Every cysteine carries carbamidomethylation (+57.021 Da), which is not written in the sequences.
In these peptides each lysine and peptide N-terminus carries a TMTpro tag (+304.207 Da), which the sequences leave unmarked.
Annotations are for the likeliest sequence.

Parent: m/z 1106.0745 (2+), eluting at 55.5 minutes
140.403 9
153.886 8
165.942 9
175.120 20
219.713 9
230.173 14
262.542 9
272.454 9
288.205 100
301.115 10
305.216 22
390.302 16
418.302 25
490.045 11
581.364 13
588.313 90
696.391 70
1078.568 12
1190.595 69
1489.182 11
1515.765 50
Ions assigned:
175.12	y1 +R
288.21	y2 +I
588.31	y5 +GQD
1190.60	y11
1515.77	y14 +PLD
418.30	b1 +L
581.36	b2 +Y
696.39	b3 +D
1078.57	b7
390.30	a1
301.12	DGQ internal
305.22	intact tag
Best hit: LYDPLDGMVSIDGQDIR (confidence 0.99)
Precursor error: +5.9 ppm | Backbone bonds with an ion: 8 of 16 | From protein: ATP-dependent translocase ABCB1 (Abcb1a, P21447)

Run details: Biological source: Mus musculus. The sample: material: medial prefrontal cortex. Proteolysis: trypsin. Instrument of acquisition: Orbitrap Fusion Lumos.